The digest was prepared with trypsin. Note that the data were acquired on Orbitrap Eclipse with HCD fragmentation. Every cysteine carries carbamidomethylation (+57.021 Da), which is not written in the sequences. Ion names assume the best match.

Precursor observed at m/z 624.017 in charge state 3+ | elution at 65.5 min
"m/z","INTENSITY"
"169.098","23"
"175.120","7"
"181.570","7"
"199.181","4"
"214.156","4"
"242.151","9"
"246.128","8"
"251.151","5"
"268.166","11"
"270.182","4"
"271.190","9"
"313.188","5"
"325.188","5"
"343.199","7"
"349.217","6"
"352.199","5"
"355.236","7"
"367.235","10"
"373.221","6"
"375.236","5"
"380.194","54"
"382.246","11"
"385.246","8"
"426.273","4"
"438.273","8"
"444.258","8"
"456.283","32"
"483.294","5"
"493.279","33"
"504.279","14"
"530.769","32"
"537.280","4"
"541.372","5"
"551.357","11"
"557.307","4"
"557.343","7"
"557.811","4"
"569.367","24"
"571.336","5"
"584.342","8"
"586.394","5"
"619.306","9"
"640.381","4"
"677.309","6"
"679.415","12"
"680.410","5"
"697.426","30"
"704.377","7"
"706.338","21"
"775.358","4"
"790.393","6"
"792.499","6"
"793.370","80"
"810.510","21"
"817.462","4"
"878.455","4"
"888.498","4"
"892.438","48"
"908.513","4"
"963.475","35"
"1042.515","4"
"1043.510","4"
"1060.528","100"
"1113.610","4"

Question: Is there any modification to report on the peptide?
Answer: Yes, as follows: acetylation on K3.

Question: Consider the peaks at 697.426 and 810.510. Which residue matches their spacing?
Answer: With a residue mass of 113.084, leucine or isoleucine (L/I) matches the gap of 113.084.

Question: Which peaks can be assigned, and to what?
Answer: y1 +R (175.120); y3 +SL (375.236); y4 +E (504.279); y5 +D (619.306); y6 +S (706.338); y7 +S (793.370); y8 +V (892.438); y9 +A (963.475); y10 +P (1060.528); y10++ (530.769); b3 +LTK[Acetyl] (385.246); b4 +A (456.283); b5 +I (569.367); b6 +Q (697.426); b6++ (349.217); b7 +I (810.510); y7-H2O (775.358); y10-H2O (1042.515); y10-NH3 (1043.510); b3-H2O (367.235); b4-H2O (438.273); b5-H2O (551.357); b6-H2O (679.415); b7-H2O (792.499); a5 (541.372); internal PA (169.098); internal K[Acetyl]A-CO (214.156); internal K[Acetyl]A (242.151); internal PAV (268.166); internal AIQ (313.188); internal TK[Acetyl]A-H2O (325.188); internal TK[Acetyl]A (343.199); internal K[Acetyl]AI (355.236); internal AIQI (426.273); internal K[Acetyl]AIQ (483.294)

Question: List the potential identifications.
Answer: LTK[Acetyl]AIQIPAVSSDESLR (0.90) / [Acetyl]-LTKAIQIPAVSSDESLR (0.05)
Too few site-determining ions to place the modification firmly.

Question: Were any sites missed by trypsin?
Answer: Count: 0.

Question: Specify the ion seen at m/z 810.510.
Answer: The peak at m/z 810.510 is b7: the first 7 residues (LTKAIQI), charge 1+.

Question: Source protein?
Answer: Cys-Gly metallodipeptidase DUG1 (DUG1, P43616), residues 23 to 39.